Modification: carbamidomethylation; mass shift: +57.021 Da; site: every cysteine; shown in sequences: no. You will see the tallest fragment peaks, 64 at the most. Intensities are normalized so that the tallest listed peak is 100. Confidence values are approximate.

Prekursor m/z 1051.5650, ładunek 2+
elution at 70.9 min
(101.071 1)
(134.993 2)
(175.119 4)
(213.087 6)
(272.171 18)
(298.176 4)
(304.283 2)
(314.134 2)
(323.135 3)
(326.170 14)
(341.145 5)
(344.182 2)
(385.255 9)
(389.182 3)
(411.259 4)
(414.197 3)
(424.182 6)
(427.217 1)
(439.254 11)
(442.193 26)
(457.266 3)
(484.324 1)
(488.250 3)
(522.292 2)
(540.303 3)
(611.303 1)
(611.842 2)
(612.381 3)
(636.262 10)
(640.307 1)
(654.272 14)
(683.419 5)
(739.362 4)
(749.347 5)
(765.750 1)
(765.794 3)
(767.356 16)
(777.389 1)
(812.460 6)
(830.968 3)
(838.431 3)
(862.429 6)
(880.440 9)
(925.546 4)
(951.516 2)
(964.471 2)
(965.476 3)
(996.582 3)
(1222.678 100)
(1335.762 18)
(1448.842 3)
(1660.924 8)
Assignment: [-17.0265]-QTQTPDLLPEALEAQVLPR
P(correct): 99%
PTMs: cyclisation to pyroglutamate on the N-terminus; Formula: C93H152N24O31; Matched intensity: 88%; Cleavages seen: 15 of 18; Source protein: Cip1-interacting zinc finger protein (CIZ1, Q9ULV3); Residues: 292-310; Precursor neutral mass: 2101.115 Da; Order taken from the database: Q1-T2, P5-D6, P9-E10
Ions assigned: 1222.678 = y11 | 442.193 = b4 | 272.171 = y2 | 1335.762 = y12 | 767.356 = b7 | 326.170 = internal PDL | 654.272 = b6 | 439.254 = internal PDLL | 636.262 = b6-H2O | 385.255 = y3 | 880.440 = b8 | 1660.924 = y15 | 862.429 = b8-H2O | 424.182 = b4-H2O | 812.460 = y7 | 213.087 = b2 | 341.145 = b3 | 749.347 = b7-H2O | 683.419 = y6 | 925.546 = y8 | 739.362 = a7 | 175.119 = y1 | 414.197 = a4 | 830.968 = y15^2 | 323.135 = b3-H2O | 996.582 = y9 | 612.381 = y5 | 1448.842 = y13 | 314.134 = internal TPD | 611.842 = y11^2 | 484.324 = y4 | 427.217 = internal TPDL | 101.071 = Imm-Q | 611.303 = internal PEALEA

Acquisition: The sample was sourced from Homo sapiens. The study maps SUMOylation sites across the human proteome with a K0-SUMO enrichment strategy and examines co-modification with phosphorylation. U2OS cells were analysed in four replicates under control conditions and, as indicated by the CI label, after inhibition of cyclin-dependent kinases. Each sample was measured unfractionated and as seven fractions. Sample conditions: strain: U2OS; material: cells; extract: SUMO-modified peptides enriched; method: Q Exactive HF, fractionated; fraction: fraction 4. Proteins were cut into peptides with trypsin. Peptides were fragmented with HCD.